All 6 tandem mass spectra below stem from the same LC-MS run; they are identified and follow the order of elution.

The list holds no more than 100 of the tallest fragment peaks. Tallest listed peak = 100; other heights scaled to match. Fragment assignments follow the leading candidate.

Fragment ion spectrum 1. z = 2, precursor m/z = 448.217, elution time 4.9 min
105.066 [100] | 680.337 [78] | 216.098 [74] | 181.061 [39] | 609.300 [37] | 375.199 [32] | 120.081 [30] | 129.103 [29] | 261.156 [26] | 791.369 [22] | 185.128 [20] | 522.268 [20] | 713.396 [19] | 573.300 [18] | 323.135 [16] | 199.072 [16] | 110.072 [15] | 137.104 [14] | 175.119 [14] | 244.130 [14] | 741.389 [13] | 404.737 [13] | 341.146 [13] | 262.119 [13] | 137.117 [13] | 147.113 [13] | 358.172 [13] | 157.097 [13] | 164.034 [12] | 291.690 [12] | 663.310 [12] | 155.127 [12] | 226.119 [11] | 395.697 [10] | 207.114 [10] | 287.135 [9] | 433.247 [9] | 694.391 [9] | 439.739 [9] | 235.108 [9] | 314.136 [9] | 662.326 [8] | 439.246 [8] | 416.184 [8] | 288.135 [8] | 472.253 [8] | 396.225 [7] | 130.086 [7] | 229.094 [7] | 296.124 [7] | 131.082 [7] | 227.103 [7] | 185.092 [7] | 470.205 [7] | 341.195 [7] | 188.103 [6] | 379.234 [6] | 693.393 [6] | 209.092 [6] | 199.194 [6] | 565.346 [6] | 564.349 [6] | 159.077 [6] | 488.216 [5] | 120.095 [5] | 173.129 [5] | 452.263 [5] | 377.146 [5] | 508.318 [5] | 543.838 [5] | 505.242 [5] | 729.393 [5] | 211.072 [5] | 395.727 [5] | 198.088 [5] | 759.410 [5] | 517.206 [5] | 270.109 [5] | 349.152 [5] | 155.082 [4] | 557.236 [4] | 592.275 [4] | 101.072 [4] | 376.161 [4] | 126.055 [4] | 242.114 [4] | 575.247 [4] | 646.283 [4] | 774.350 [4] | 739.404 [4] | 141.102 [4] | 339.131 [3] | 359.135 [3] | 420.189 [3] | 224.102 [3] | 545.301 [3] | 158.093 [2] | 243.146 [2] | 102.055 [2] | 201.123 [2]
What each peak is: 147.113 y1, 261.156 y2, 375.199 y3, 522.268 y4, 609.300 y5, 680.337 y6, 216.098 b2, 287.135 b3, 129.103 y1-H2O, 130.086 y1-NH3, 243.146 y2-H2O, 244.130 y2-NH3, 358.172 y3-NH3, 505.242 y4-NH3, 592.275 y5-NH3, 662.326 y6-H2O, 663.310 y6-NH3, 791.369 y7-NH3, 395.697 y7-H2O^2+, 198.088 b2-H2O, 199.072 b2-NH3, 270.109 b3-NH3, 188.103 a2, 349.152 int(SFN), 376.161 int(FNN), 420.189 int(ASFN), 101.072 Q immonium, 120.081 F immonium
Rank 1: SQASFNNK
Probability correct: 0.99
Competing matches: nothing close
Explained intensity: 42%

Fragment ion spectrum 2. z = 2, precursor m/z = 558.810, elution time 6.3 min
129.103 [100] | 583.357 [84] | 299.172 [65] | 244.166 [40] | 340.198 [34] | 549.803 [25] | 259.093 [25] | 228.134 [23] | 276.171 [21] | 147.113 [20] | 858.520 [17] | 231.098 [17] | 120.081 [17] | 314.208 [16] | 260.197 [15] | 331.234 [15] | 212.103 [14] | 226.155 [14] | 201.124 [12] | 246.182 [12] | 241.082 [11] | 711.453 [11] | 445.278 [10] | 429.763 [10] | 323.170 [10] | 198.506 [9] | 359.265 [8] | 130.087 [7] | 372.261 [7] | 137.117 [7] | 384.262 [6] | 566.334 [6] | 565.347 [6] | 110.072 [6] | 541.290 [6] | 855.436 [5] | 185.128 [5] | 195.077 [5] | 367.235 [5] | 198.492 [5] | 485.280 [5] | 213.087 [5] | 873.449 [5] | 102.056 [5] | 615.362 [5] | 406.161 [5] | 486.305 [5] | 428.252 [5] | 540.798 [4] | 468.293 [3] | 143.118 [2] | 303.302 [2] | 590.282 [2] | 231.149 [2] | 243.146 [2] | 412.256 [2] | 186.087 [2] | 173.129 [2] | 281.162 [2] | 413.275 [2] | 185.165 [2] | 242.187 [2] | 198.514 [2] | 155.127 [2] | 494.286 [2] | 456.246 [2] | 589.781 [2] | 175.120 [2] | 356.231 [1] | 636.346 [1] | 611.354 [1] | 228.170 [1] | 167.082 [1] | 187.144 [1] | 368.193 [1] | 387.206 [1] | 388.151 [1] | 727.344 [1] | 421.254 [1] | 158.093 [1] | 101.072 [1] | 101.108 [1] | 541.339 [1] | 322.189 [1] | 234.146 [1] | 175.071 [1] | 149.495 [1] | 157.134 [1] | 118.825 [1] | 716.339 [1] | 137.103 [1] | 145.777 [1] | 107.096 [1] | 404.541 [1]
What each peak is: 147.113 y1, 244.166 y2, 372.261 y3, 486.305 y4, 583.357 y5, 711.453 y6, 356.231 y6^2+, 858.520 y7, 429.763 y7^2+, 494.286 y8^2+, 259.093 b2, 406.161 b3, 873.449 b7, 129.103 y1-H2O, 130.087 y1-NH3, 226.155 y2-H2O, 468.293 y4-H2O, 566.334 y5-NH3, 421.254 y7-NH3^2+, 485.280 y8-H2O^2+, 241.082 b2-H2O, 388.151 b3-H2O, 727.344 b6-H2O, 855.436 b7-H2O, 102.056 a1, 231.098 a2, 549.803 precursor-H2O^2+, 340.198 int(KPN), 101.108 K immonium, 120.081 F immonium
Rank 1: EEFKPNKPK
Probability correct: 0.90
Competing matches: nothing close
Explained intensity: 58%

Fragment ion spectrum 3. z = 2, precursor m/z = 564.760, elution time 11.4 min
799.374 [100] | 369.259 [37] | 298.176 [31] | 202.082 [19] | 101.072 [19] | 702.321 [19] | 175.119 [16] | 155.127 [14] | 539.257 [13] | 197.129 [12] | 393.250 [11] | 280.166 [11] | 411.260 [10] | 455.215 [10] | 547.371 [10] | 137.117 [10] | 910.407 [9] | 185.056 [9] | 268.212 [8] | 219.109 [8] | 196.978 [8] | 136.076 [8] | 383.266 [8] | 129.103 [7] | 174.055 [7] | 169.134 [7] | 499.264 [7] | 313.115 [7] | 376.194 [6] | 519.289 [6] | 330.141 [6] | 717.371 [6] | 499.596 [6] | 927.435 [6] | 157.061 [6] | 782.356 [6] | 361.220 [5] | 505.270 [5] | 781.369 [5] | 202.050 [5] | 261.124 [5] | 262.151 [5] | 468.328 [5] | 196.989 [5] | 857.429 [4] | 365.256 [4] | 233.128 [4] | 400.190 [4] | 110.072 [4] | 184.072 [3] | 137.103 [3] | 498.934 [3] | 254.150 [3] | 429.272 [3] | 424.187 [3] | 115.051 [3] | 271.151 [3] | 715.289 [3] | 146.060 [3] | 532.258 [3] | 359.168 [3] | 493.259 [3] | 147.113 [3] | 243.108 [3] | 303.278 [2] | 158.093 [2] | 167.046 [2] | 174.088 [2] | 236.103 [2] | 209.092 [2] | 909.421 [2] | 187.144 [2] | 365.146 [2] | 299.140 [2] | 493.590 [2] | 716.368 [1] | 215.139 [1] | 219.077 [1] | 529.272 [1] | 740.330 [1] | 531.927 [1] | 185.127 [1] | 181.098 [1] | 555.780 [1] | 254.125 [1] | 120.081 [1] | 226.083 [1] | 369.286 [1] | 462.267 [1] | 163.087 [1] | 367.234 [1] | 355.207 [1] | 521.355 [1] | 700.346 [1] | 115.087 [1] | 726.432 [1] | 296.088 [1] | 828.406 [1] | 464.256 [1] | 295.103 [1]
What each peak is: 175.119 y1, 262.151 y2, 376.194 y3, 539.257 y4, 702.321 y5, 799.374 y6, 400.190 y6^2+, 927.435 y7, 202.082 b2, 330.141 b3, 158.093 y1-NH3, 359.168 y3-NH3, 261.124 y4-H2O^2+, 781.369 y6-H2O, 909.421 y7-H2O, 910.407 y7-NH3, 455.215 y7-H2O^2+, 184.072 b2-H2O, 185.056 b2-NH3, 313.115 b3-NH3, 174.088 a2, 243.108 int(NQ), 365.146 int(YNS), 424.187 int(PYY), 101.072 Q immonium, 136.076 Y immonium
Rank 1: SNQPYYNSR
Probability correct: 0.99
Competing matches: nothing close
Explained intensity: 44%

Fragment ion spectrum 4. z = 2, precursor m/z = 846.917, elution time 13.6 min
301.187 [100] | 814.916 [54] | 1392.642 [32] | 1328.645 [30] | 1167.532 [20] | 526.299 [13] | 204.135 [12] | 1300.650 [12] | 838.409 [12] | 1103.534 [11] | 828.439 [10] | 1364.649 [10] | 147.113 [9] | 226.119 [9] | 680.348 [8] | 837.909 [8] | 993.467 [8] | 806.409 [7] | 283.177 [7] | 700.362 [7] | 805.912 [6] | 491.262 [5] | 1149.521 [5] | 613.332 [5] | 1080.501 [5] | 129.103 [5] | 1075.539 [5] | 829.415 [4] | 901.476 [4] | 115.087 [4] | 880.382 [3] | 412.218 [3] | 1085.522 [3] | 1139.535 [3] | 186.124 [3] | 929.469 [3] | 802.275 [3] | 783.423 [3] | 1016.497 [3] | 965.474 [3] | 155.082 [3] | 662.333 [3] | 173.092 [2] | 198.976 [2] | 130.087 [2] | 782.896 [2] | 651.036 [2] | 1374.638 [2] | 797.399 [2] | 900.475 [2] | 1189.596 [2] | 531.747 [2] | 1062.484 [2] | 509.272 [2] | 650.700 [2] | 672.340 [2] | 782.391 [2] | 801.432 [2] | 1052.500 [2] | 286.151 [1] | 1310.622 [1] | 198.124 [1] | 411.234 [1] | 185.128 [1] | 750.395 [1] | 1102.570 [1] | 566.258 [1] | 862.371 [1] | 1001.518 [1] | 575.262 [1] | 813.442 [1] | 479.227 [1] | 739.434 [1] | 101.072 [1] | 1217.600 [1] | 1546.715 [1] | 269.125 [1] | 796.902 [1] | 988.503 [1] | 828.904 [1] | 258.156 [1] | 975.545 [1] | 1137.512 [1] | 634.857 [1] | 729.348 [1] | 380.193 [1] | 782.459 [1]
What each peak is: 147.113 y1, 204.135 y2, 301.187 y3, 526.299 y5, 613.332 y6, 700.362 y7, 813.442 y8, 900.475 y9, 1001.518 y10, 1102.570 y11, 1189.596 y12, 782.391 y15^2+, 286.151 b2, 880.382 b8, 993.467 b9, 1080.501 b10, 1167.532 b11, 1392.642 b13, 1546.715 b15, 129.103 y1-H2O, 130.087 y1-NH3, 186.124 y2-H2O, 283.177 y3-H2O, 411.234 y4-H2O, 412.218 y4-NH3, 509.272 y5-NH3, 750.395 y15-CH4SO^2+, 269.125 b2-NH3, 729.348 b7-CH4SO, 862.371 b8-H2O, 929.469 b9-CH4SO, 1016.497 b10-CH4SO, 1062.484 b10-H2O, 531.747 b10-H2O^2+, 1103.534 b11-CH4SO, 1149.521 b11-H2O, 575.262 b11-H2O^2+, 1328.645 b13-CH4SO, 1374.638 b13-H2O, 258.156 a2, 965.474 a9, 1052.500 a10, 1139.535 a11, 1364.649 a13, 814.916 precursor-CH4SO^2+, 837.909 precursor-H2O^2+, 838.409 precursor-NH3^2+, 155.082 int(PG), 198.124 int(PQ-CO), 226.119 int(PQ), 380.193 int(PQPG), 101.072 Q immonium, 782.896 y15^2+ isotope
Rank 1: ERAM(ox)STTSISSPQPGK
Probability correct: 0.99
Competing matches: nothing close
Explained intensity: 80%

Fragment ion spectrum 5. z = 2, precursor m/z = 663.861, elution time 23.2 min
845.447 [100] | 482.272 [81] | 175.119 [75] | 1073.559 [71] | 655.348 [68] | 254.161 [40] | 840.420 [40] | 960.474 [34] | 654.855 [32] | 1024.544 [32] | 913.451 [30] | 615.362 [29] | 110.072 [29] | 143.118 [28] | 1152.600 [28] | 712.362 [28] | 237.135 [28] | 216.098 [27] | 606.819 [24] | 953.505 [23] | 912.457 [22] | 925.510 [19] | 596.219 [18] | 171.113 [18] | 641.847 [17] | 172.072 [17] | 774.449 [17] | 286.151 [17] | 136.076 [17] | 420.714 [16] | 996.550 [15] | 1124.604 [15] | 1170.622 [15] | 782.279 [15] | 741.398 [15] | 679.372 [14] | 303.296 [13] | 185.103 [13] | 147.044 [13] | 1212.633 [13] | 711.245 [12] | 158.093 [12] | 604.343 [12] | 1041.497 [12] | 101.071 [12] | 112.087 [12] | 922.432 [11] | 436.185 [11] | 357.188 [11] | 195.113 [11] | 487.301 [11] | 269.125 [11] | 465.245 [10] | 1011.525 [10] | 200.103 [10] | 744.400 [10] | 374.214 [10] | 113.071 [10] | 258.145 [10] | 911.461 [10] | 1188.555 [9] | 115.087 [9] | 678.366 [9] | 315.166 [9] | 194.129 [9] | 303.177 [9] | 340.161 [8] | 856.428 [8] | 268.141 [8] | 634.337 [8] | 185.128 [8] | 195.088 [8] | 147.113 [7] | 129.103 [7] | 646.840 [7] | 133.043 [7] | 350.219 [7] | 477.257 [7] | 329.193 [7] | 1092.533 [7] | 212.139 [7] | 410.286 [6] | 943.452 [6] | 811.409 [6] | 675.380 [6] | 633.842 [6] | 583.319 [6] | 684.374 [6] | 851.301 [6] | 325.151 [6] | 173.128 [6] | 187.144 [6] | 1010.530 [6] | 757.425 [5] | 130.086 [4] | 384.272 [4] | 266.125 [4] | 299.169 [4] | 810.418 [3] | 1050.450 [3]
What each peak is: 175.119 y1, 303.177 y2, 374.214 y3, 487.301 y4, 615.362 y5, 744.400 y6, 845.447 y7, 960.474 y8, 1073.559 y9, 254.161 b2, 482.272 b4, 583.319 b5, 712.362 b6, 840.420 b7, 420.714 b7^2+, 953.505 b8, 477.257 b8^2+, 1024.544 b9, 1152.600 b10, 158.093 y1-NH3, 286.151 y2-NH3, 357.188 y3-NH3, 943.452 y8-NH3, 1212.633 y10-NH3, 606.819 y10-NH3^2+, 237.135 b2-NH3, 350.219 b3-NH3, 465.245 b4-NH3, 925.510 a8, 996.550 a9, 1124.604 a10, 654.855 precursor-H2O^2+, 655.348 precursor-NH3^2+, 185.128 int(LA), 200.103 int(AQ), 101.071 Q immonium, 112.087 R-NH3 immonium
Rank 1: PRLDTEQLAQR
Probability correct: 0.99
Competing matches: nothing close
Explained intensity: 59%

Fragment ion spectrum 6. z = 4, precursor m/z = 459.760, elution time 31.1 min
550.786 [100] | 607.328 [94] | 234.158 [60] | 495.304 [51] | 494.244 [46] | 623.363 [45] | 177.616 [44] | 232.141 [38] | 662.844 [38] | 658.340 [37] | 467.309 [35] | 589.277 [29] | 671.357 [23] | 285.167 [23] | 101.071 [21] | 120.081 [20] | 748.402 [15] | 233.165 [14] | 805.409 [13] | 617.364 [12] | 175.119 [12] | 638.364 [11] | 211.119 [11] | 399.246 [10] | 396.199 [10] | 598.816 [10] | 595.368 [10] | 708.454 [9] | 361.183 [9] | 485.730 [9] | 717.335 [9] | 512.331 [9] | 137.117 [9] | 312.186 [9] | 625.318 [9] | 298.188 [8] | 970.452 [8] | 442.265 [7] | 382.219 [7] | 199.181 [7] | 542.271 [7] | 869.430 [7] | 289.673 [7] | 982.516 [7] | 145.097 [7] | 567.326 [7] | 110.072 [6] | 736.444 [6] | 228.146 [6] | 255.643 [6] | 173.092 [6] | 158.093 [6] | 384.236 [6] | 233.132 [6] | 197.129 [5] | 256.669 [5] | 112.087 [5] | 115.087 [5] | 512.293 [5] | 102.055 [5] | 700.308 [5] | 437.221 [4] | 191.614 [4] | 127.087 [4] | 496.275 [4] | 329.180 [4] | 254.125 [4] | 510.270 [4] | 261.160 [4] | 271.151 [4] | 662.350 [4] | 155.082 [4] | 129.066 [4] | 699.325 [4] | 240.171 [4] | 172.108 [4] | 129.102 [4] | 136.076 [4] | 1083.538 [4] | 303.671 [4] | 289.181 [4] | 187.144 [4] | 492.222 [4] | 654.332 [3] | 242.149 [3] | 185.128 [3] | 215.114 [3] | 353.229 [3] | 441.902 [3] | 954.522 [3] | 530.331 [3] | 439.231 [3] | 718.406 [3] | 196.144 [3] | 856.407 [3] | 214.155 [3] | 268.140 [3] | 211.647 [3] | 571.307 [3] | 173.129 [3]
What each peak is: 175.119 y1, 232.141 y2, 361.183 y3, 492.222 y4, 589.277 y5, 717.335 y6, 437.221 y7^2+, 494.244 y8^2+, 550.786 y9^2+, 607.328 y10^2+, 671.357 y11^2+, 228.146 b2, 285.167 b3, 382.219 b4, 191.614 b4^2+, 495.304 b5, 623.363 b6, 312.186 b6^2+, 736.444 b7, 158.093 y1-NH3, 215.114 y2-NH3, 699.325 y6-H2O, 700.308 y6-NH3, 856.407 y7-NH3, 970.452 y8-NH3, 485.730 y8-NH3^2+, 1083.538 y9-NH3, 542.271 y9-NH3^2+, 598.816 y10-NH3^2+, 662.350 y11-H2O^2+, 662.844 y11-NH3^2+, 211.119 b2-NH3, 268.140 b3-NH3, 303.671 b6-NH3^2+, 467.309 a5, 595.368 a6, 708.454 a7, 127.087 int(GP-CO), 155.082 int(GP), 214.155 int(IQ-CO), 242.149 int(IQ), 271.151 int(NR), 384.236 int(LNR), 512.293 int(LNRQ), 101.071 Q immonium, 102.055 E immonium, 112.087 R-NH3 immonium
Rank 1: ARGPIQILNRQPMEGR
Probability correct: 0.90
Competing matches: nothing close
Explained intensity: 62%

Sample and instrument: The sample is from Homo sapiens. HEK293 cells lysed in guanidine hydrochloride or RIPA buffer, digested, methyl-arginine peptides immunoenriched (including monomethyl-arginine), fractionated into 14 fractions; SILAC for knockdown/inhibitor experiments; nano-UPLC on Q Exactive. Recorded for this sample: strain: HEK293; material: cells; extract: total proteome; method: SILAC labelling; fraction: 12. Digestion enzyme: trypsin. Fragmentation technique: HCD.